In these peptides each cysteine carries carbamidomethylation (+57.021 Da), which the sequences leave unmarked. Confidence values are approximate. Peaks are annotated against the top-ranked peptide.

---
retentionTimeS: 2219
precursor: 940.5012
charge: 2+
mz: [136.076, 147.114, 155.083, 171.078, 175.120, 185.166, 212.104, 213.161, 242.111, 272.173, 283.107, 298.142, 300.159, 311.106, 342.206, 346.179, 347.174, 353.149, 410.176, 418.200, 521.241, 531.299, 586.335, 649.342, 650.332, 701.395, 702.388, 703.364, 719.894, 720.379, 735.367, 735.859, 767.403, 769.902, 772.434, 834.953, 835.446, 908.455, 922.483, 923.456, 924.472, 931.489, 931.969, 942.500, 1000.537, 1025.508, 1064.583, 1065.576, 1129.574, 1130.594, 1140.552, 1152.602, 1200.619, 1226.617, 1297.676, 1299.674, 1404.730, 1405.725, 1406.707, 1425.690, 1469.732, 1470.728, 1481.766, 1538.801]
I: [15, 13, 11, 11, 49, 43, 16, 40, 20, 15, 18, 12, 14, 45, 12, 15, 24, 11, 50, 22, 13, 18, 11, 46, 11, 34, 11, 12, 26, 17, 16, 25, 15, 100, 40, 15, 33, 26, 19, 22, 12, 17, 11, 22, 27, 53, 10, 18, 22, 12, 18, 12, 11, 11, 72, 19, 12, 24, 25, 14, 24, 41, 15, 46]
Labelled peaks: 175.120 y1 +R; 347.174 y3 +GD; 418.200 y4 +A; 531.299 y5 +L; 701.395 y7 +GL; 772.434 y8 +A; 1000.537 y9 +K(+100.02); 1129.574 y10 +E; 1200.619 y11 +A; 1297.676 y12 +P; 649.342 y12^2; 1538.801 y15 +PGS; 769.902 y15^2; 213.161 b2 +LV; 342.206 b3 +E; 767.403 b15^2; 185.166 a2; 931.489 precursor-18^2; 931.969 precursor-17^2; 155.083 internal PG; 298.142 internal PAE; 300.159 internal K(+100.02)A
Interpretation: LVEPGSPAEK(+100.02)AGLLAGDR
Confidence: fairly high, 90%
Molecular formula: C81H134N22O29
Monoisotopic mass: 1878.9687 Da
Mass error: +10.2 ppm
Observed mass: 1878.988 Da

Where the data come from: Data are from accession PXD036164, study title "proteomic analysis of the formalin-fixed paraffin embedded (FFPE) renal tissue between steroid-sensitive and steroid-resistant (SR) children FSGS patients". The sample analysed here came from Homo sapiens. Proteolytic enzyme: trypsin. The mass spectrometer used was Q Exactive HF, with HCD as the fragmentation method.